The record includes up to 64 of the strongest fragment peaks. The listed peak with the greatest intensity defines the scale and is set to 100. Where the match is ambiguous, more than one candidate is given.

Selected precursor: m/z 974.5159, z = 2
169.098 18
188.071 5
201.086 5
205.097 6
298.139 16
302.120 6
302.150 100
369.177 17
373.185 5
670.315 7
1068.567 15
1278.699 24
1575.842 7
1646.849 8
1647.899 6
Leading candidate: RQLAALGQTEPLPAEAPW 0.90
Mods: none
Monoisotopic mass: 1947.0214 Da
Error: -2.1 ppm
Bonds covered: 5 of 17
Protein: Rho guanine nucleotide exchange factor 2 (ARHGEF2, Q92974)
Protein positions: 858-875
Termini: one end was not made by the enzyme
Identified fragments:
169.098 18 int(PA)
188.071 5 n/a
201.086 5 int(AE)
205.097 6 y1
298.139 16 int(PAE)
302.120 6 n/a
302.150 100 y2
369.177 17 int(PAEA)
373.185 5 y3
670.315 7 y6
1068.567 15 b10
1278.699 24 b12
1575.842 7 b15
1646.849 8 y16-NH3
1647.899 6 n/a

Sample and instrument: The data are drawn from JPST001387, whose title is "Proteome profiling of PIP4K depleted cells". The sample is from Homo sapiens. Recorded for this sample: strain: U2OS; material: cells. enzyme=trypsin. The mass spectrometer was Q Exactive.